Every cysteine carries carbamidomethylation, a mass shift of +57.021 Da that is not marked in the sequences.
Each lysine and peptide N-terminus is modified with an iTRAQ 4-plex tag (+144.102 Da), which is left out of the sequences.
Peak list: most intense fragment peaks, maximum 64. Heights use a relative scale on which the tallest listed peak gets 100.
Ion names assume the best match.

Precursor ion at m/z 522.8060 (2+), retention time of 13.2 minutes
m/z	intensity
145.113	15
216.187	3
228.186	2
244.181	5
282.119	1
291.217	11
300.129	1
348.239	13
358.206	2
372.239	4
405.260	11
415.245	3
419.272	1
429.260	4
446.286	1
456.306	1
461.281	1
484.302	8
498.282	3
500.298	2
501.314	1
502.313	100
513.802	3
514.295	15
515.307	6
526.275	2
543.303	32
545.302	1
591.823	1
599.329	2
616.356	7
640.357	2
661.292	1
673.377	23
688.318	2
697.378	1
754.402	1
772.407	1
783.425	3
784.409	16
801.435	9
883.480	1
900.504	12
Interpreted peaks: y1 = 291.217; y2 = 348.239; y3 = 405.260; y4 = 502.313; y5 = 616.356; y6 = 673.377; y7 = 801.435; b1 = 244.181; b2 = 372.239; b3 = 429.260; b4 = 543.303; b5 = 640.357; b6 = 697.378; b7 = 754.402; y4-H2O = 484.302; y5-NH3 = 599.329; y7-NH3 = 784.409; b4-NH3 = 526.275; a1 = 216.187; a4 = 515.307; precursor-H2O^2 = 513.802; precursor-NH3^2 = 514.295; QGN internal = 300.129
Peptide: VQGNPGGK
Confidence: almost certain
Runners-up: nothing close
Calculated monoisotopic mass: 1043.5967 Da; Explained intensity: 83%; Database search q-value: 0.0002; Protein: Lipoma-preferred partner (LPP, Q93052); Position in protein: 101-108; Observed mass: 1043.597 Da; Order not shown by the fragments: none

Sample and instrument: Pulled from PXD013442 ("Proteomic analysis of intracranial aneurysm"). This sample is of Homo sapiens origin. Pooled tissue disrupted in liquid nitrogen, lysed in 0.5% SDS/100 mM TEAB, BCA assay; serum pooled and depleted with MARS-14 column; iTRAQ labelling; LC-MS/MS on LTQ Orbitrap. Recorded for this sample: material: brain vessel tissue; groups in itraq mix: control and three intracranial aneurysm subgroups (pooled). The peptides come from proteins digested with trypsin. Recorded with HCD fragmentation (instrument: LTQ Orbitrap).